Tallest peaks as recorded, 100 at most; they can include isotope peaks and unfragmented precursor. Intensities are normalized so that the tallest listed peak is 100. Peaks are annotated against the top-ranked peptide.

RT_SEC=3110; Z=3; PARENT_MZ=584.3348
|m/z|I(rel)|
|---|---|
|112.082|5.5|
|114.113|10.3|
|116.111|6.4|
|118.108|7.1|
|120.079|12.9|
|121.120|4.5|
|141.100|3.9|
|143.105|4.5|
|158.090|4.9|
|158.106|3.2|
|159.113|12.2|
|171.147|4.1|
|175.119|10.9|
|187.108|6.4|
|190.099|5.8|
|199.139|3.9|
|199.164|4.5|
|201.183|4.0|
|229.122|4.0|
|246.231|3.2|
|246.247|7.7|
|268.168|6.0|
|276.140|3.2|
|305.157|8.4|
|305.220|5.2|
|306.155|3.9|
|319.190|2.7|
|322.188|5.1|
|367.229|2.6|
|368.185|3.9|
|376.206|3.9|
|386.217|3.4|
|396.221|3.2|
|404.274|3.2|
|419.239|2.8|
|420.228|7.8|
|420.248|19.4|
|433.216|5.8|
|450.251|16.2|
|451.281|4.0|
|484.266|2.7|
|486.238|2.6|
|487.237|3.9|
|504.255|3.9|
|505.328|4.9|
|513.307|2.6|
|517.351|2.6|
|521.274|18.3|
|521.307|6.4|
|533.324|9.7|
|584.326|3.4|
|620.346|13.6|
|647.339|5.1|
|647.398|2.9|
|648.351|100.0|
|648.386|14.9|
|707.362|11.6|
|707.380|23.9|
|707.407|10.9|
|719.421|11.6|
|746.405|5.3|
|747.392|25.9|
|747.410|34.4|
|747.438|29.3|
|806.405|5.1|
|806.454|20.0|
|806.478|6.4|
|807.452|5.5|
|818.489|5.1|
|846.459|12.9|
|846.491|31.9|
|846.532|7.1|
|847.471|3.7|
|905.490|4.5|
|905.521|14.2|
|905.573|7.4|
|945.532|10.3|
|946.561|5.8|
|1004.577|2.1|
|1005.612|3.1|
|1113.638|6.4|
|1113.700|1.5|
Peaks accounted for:
- y1 +R, 175.12
- y2 +F, 322.19
- y4 +GA, 450.25
- y5 +A, 521.27
- y6 +V, 620.35
- y7 +S, 707.38
- y8 +V, 806.45
- y9 +V, 905.52
- y10 +V, 1004.58
- b1 +[+304.2054]-D, 420.25
- b2 +L, 533.32
- b3 +D, 648.35
- b4 +V, 747.41
- b5 +V, 846.49
- y1-17, 158.09
- y2-17, 305.16
- y4-17, 433.22
- y5-17, 504.26
- b8-18, 1113.64
- a2, 505.33
- a4, 719.42
- a5, 818.49
- int VS-28, 159.11
- int VS, 187.11
- reporter ion, 114.11
- reporter ion, 116.11
- reporter ion, 118.11
- reporter ion, 121.12
- y8 isotope, 807.45
Proposed sequence: [+304.2054]-DLDVVVVSVAGAFR
Estimated confidence: high
Other contenders: none
Mods: an iTRAQ 8-plex tag on the N-terminus
Molecular formula: C72[13C]7H131N20[15N]O23
Error: -6.1 ppm
Share of listed intensity explained: 57%
Backbone bonds with an ion: 12 of 13
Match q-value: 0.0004
Source protein: GB1/RHD3-type G domain-containing protein (ATL3, A0ABI8AGF4)

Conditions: The sample originates from Felis catus. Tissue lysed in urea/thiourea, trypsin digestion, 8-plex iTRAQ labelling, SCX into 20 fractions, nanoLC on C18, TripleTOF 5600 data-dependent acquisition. Sample details: time: 7 days post-infection. enzyme=trypsin. The data come from TripleTOF 5600.